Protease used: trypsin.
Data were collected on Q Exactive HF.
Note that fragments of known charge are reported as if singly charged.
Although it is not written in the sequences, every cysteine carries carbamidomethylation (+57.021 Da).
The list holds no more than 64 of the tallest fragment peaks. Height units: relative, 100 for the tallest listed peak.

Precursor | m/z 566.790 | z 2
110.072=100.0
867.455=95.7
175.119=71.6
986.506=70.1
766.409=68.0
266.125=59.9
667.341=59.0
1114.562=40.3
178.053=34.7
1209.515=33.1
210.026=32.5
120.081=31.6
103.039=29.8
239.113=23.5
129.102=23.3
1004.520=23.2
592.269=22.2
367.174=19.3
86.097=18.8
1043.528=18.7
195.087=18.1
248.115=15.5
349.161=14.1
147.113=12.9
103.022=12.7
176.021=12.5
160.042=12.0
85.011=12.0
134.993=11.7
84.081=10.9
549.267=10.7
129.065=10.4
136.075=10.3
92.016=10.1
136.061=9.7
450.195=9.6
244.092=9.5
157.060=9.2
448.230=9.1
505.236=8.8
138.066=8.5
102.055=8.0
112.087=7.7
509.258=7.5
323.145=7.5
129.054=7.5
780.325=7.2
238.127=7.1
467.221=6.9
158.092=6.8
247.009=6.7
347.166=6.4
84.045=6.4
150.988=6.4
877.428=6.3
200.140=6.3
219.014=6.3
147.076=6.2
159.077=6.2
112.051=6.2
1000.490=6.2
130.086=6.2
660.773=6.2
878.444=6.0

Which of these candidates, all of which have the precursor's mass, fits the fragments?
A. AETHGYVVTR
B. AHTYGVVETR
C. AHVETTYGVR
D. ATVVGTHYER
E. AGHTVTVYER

AGHTVTVYER, option E. For the b and y ions, the match counts are 1 for A, 1 for B, 1 for C, 2 for D and 9 for E.

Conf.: 99%
Peak labels: 84.045 = immonium E-18; 102.055 = immonium E; 110.072 = immonium H; 112.087 = immonium R-17; 129.065 = b_2; 136.075 = immonium Y; 158.092 = y_1-17; 175.119 = y_1; 195.087 = int(GH); 238.127 = a_3; 239.113 = int(HT); 248.115 = b_3-18; 266.125 = b_3; 349.161 = b_4-18; 367.174 = b_4; 448.230 = b_5-18; 450.195 = y_3-17; 467.221 = y_3; 549.267 = y_4-17; 667.341 = y_5; 766.409 = y_6; 867.455 = y_7; 986.506 = y_8-18; 1004.520 = y_8; 1043.528 = y_9-18